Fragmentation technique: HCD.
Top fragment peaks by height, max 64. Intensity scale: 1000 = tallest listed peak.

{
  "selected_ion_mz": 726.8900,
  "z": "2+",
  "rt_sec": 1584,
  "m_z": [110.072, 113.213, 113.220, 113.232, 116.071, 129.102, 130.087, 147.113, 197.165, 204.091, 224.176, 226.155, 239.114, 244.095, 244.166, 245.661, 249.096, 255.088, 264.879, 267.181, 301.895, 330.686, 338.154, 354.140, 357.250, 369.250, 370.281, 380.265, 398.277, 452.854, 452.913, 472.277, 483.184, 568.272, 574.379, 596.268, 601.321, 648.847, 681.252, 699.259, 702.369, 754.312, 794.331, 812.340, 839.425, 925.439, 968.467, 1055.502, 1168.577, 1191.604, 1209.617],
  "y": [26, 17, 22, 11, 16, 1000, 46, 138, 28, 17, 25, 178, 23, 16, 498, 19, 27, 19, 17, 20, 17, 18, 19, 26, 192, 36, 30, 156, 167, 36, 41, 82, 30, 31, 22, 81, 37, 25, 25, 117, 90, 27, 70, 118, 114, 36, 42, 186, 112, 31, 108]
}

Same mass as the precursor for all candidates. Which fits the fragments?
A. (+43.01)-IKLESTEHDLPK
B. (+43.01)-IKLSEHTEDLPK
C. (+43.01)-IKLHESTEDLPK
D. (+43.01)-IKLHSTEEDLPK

Select B ((+43.01)-IKLSEHTEDLPK).

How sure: 0.99
Fragment matches: 110.072 = Imm-H, 129.102 = a1, 130.087 = y1-17, 147.113 = y1, 226.155 = y2-18, 239.114 = int. HT, 244.166 = y2, 267.181 = b2-18, 354.140 = int. SEH, 357.250 = y3, 370.281 = a3, 380.265 = b3-18, 398.277 = b3, 472.277 = y4, 483.184 = int. HTED, 601.321 = y5, 648.847 = y11(2+), 702.369 = y6, 839.425 = y7, 968.467 = y8, 1055.502 = y9, 1168.577 = y10, 1191.604 = b10-18, 1209.617 = b10